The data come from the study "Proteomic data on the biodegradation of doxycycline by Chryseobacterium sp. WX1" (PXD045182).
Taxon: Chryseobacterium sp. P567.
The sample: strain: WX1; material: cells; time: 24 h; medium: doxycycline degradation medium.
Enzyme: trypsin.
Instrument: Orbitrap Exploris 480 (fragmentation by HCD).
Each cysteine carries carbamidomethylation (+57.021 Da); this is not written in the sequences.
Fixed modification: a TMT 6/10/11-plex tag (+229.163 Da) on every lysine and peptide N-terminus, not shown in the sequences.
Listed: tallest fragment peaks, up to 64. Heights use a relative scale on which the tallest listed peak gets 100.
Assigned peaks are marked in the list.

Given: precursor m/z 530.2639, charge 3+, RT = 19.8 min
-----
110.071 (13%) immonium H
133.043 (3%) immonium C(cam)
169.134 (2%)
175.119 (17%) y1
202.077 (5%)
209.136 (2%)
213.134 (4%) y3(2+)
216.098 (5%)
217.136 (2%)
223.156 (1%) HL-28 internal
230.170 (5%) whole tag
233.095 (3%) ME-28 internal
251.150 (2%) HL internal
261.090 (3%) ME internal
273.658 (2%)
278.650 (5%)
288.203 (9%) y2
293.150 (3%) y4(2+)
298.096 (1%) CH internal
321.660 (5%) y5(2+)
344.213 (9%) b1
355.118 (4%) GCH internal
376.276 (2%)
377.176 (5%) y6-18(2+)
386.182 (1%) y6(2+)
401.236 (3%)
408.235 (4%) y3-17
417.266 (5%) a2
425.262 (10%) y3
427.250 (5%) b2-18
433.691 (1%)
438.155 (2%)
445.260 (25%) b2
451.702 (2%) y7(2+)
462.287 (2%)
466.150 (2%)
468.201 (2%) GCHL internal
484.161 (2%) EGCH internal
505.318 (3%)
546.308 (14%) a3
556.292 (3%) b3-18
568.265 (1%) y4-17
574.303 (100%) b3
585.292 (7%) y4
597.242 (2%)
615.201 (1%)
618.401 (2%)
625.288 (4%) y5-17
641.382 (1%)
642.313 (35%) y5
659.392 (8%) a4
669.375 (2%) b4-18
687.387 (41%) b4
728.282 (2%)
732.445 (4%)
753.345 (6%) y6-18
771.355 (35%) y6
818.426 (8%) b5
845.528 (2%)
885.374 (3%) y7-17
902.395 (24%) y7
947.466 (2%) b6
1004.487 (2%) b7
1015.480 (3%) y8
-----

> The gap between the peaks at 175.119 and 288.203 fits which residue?
The distance between the peaks is 113.084, which fits the residue mass of leucine or isoleucine (L/I), 113.084.

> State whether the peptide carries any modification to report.
Nope.

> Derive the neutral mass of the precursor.
Using (m/z − 1.00728) × 3, the mass is 1587.770 Da.

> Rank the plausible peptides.
- NTEIMEGCHLR - 0.99

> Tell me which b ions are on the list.
b1, b2, b3, b4, b5, b6 and b7.